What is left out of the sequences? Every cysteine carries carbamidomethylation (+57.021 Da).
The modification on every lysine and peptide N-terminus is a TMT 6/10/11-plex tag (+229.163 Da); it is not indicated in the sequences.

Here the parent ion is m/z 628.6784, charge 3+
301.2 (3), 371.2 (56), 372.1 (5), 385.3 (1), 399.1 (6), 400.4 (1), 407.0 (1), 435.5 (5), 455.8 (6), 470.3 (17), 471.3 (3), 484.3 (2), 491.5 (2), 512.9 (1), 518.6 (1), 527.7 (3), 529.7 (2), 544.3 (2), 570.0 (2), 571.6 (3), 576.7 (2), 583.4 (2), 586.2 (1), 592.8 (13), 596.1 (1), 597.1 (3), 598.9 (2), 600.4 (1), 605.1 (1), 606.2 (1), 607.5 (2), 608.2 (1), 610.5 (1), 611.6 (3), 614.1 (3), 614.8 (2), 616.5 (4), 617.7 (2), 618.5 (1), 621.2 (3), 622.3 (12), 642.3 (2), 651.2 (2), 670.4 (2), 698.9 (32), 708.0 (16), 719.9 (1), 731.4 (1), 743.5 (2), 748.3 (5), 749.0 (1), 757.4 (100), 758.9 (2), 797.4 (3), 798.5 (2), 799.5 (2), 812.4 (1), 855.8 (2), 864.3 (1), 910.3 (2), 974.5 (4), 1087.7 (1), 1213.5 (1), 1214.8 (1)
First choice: APN[Deamidated]GAGVLGSCSLVPVR, probability 95%
Formula: C78[13C]4H139N22[15N]O25S | Mass error: -0.2 ppm | Backbone bonds with an ion: 8 of 16 | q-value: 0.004 | From protein: Protein 4.2 (Epb42, P49222) | Precursor neutral mass: 1883.013 Da
Peak assignments: 301.2 is b1 | 371.2 is y3 | 372.1 is y3 iso1 | 455.8 is b8++ | 470.3 is y4 | 471.3 is y4 iso1 | 484.3 is b9++ | 527.7 is b10++ | 622.3 is y12++ | 642.3 is b12-H2O++ | 698.9 is b13-H2O++ | 708.0 is b13++ | 748.3 is b14-H2O++ | 757.4 is b14++ | 797.4 is b7 | 798.5 is b7 iso1 | 974.5 is y9

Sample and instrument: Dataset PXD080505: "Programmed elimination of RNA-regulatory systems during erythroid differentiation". Organisms in this study: Homo sapiens and Mus musculus. Proteolysis: trypsin. MS2 fragmentation method: CID. The fragment scans are low resolution (about ±0.5 m/z).